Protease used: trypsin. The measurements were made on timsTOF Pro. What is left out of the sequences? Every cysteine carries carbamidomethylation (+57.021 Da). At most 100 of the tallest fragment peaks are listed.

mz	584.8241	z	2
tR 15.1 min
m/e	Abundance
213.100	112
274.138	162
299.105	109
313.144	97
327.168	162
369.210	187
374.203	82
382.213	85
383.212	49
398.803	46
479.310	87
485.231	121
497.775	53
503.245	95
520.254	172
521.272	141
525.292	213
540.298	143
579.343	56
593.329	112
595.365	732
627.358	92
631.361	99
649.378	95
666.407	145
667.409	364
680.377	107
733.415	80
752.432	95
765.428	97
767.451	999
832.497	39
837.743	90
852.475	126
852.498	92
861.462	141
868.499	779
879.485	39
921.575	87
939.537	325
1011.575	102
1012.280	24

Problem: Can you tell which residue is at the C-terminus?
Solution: Arginine, symbol R.

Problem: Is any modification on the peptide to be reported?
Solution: No, there is none to report.

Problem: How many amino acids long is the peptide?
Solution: 12 residues long.

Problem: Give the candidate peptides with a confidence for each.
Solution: ASAATTAVLHAR
Confidence in the match: near certain, 99%

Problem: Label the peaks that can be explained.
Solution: y(3) = 383.212 | y(5) = 595.365 | y(6) = 666.407 | y(7) = 767.451 | y(8) = 868.499 | y(9) = 939.537 | b(6) = 503.245 | b(11)++ = 497.775 | y(6)-NH3 = 649.378 | y(11)-H2O++ = 540.298 | b(6)-H2O = 485.231 | internal-ATT = 274.138